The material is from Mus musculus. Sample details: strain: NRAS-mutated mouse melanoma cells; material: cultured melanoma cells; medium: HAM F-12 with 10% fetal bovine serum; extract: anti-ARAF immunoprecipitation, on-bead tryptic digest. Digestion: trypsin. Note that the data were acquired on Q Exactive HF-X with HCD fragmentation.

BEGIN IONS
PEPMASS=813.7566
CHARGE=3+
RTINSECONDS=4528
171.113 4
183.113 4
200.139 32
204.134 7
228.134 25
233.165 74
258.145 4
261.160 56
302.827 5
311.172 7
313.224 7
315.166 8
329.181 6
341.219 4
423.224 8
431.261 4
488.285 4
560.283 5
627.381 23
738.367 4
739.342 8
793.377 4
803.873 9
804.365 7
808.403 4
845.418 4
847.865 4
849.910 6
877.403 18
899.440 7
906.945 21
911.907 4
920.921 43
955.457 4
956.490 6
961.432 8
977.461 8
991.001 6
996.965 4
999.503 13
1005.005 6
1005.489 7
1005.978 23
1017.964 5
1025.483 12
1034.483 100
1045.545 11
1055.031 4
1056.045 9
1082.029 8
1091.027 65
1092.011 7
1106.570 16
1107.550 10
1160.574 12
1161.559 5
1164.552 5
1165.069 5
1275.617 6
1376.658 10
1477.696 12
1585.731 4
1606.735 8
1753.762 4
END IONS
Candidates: {"NITLSLVANPSHLEAVDPVVQGK + a calcium ion in place of two protons (+37.947 Da) (site open)": 0.40}
Fragment ions:
  204.13 y2
  431.26 y4
  627.38 y6
  849.91 y16^2
  899.44 y17^2
  999.50 y19^2
  1056.05 y20^2
  1106.57 y21^2
  228.13 b2
  329.18 b3
  906.95 b17^2
  1005.01 b19^2
  315.17 y3-NH3
  311.17 b3-H2O
  200.14 a2